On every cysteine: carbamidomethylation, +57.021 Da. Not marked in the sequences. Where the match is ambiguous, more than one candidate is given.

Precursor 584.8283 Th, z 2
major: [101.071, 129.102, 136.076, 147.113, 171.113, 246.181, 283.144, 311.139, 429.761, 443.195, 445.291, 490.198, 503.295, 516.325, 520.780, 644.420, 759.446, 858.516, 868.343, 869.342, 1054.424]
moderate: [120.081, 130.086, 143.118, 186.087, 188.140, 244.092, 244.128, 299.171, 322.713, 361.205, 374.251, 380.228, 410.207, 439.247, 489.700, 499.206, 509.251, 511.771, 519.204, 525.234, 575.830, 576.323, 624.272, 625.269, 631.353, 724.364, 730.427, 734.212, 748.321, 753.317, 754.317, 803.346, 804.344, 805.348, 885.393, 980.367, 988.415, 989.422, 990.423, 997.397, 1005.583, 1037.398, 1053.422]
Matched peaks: y1 +K (147.113), y3 +AR (374.251), y4 +A (445.291), y5 +A (516.325), y6 +K (644.420), y6++ (322.713), y7 +D (759.446), y7++ (380.228), y8 +V (858.516), y8++ (429.761), y9 +F (1005.583), y9++ (503.295), b2 +YF (311.139), b3 +V (410.207), b4 +D (525.234), b6 +KA (724.364), b9++ +AAR (511.771), y1-H2O (129.102), y1-NH3 (130.086), a2 (283.144), internal DK (244.128), Imm-F (120.081), Imm-Y (136.076)
Possible peptides: {"YFVDKAAARK": 0.99}
Calculated monoisotopic mass: 1167.6400 Da; Error: +1.7 ppm; Bonds covered: 8 of 9; Order not shown by the fragments: A8-R9

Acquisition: Sample details: run type: standard. Fragmentation | HCD. Material: synthetic peptides.